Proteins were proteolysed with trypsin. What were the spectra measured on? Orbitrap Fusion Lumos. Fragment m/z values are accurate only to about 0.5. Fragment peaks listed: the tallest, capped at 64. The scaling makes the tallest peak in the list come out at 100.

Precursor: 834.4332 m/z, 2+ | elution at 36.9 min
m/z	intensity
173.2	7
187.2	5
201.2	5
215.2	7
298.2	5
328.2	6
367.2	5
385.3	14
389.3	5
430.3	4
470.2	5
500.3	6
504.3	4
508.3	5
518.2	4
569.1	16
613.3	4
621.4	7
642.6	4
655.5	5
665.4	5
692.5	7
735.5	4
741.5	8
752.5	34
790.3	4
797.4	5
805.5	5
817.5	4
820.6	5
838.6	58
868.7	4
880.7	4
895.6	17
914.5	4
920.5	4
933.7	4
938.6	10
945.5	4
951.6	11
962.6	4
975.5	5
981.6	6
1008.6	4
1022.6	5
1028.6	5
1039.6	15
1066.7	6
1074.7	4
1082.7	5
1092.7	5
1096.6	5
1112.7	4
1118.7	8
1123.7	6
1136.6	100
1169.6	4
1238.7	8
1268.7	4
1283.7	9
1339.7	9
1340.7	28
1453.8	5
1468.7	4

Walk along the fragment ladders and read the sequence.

Precursor m/z 834.4332 at 2+ works out to 1666.852 Da neutral mass.

y ions: C-terminus first, starting mass water plus a proton (19.018):
y 389.3: +370.3 = a stretch of undetermined residues
y 518.2: +128.9 = E
y 655.5: +137.3 = H
y 752.5: +97.0 = P
y 938.6: +186.1 = W
y 1039.6: +101.0 = T
y 1136.6: +97.0 = P
y 1283.7: +147.1 = F
y 1340.7: +57.0 = G
y 1453.8: +113.1 = L/I
What is left from the last y ion to MH+: 214.1 = a gap that may be D + V, or L/I + T (this step gives no order)

b series, read from the N-terminus, beginning at a proton (1.007):
b2 215.2: +214.2 = a gap that may be D + V, or L/I + T (this step gives no order)
b3 328.2: +113.0 = L/I
b4 385.3: +57.1 = G

Result: (214.2 Da)LGFPTWPHE(370.3 Da), incomplete where a mass is shown. I and L are not distinguished.

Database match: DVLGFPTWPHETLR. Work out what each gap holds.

The gap of 214.2 is DV, calculated 214.095.
The gap of 370.3 is TLR, calculated 370.233.
The peptide's calculated mass is 1666.847 Da.

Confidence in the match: confident, 99%
Annotated peaks: 187.2 -> a2, 215.2 -> b2, 328.2 -> b3, 367.2 -> b4-18, 385.3 -> b4, 389.3 -> y3, 500.3 -> y4-18, 504.3 -> a5, 518.2 -> y4, 569.1 -> y9^2, 655.5 -> y5, 735.5 -> y6-17, 752.5 -> y6, 920.5 -> y7-18, 938.6 -> y7, 1022.6 -> y8-17, 1039.6 -> y8, 1118.7 -> y9-18, 1136.6 -> y9, 1283.7 -> y10, 1340.7 -> y11, 1453.8 -> y12